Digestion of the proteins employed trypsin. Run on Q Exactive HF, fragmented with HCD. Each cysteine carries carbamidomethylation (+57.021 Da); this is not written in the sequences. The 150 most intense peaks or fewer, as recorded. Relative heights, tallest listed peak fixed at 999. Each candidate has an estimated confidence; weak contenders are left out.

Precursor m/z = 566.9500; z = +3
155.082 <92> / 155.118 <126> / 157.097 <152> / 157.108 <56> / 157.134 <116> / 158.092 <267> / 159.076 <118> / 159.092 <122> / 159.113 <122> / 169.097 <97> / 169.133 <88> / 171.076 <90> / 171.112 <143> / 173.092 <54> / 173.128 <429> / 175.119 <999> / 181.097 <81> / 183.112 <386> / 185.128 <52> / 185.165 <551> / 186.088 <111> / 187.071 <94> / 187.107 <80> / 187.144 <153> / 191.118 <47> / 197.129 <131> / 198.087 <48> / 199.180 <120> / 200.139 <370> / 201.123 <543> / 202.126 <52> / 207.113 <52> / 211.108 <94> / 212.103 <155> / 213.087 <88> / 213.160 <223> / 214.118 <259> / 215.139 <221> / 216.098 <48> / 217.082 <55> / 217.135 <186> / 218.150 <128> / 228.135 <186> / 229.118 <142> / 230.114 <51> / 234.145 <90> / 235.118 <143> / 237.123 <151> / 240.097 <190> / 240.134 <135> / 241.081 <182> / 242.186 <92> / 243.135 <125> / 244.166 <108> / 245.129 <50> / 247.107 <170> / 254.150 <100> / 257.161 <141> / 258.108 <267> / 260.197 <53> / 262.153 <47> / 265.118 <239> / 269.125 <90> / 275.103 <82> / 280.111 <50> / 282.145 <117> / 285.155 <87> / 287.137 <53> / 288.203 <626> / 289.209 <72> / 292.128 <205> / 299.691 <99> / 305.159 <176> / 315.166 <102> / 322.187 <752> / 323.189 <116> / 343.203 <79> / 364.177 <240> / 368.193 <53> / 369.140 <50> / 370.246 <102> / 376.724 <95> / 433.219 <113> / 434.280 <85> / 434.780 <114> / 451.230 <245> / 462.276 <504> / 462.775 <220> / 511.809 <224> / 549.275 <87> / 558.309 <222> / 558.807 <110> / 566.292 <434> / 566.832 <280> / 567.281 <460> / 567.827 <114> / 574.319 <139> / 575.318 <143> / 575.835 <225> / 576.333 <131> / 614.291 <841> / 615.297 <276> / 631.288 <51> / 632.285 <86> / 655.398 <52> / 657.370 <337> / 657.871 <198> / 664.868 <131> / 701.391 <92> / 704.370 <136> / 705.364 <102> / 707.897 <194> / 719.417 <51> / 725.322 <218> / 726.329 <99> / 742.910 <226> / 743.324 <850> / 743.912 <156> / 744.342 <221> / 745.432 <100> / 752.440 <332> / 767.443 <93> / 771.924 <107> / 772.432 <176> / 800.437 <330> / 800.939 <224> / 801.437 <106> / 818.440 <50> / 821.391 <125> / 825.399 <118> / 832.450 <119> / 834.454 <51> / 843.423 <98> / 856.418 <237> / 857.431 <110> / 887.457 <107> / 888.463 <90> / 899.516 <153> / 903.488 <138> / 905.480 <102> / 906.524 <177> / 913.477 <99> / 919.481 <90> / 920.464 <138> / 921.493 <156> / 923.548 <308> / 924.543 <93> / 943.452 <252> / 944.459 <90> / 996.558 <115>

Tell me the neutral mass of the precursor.
1697.828 Da, found by subtracting 1.00728 from the m/z and multiplying the difference by 3.

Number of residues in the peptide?
Residues: 13.

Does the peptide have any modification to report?
The answer is no.

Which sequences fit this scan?
LKQEQESLEYEFR
Probability: 0.99

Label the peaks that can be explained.
y1-H2O 157.108; y1-NH3 158.092; y1 175.119; b2 242.186; y2-NH3 305.159; y2 322.187; y2 isotope 323.189; b3 370.246; y3-H2O 433.219; y3 451.230; y4 614.291; y4 isotope 615.297; y5-H2O 725.322; y5-H2O isotope 726.329; b7 843.423; y6 856.418; y7 943.452; y7 isotope 944.459

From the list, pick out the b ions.
b2, b3 and b7.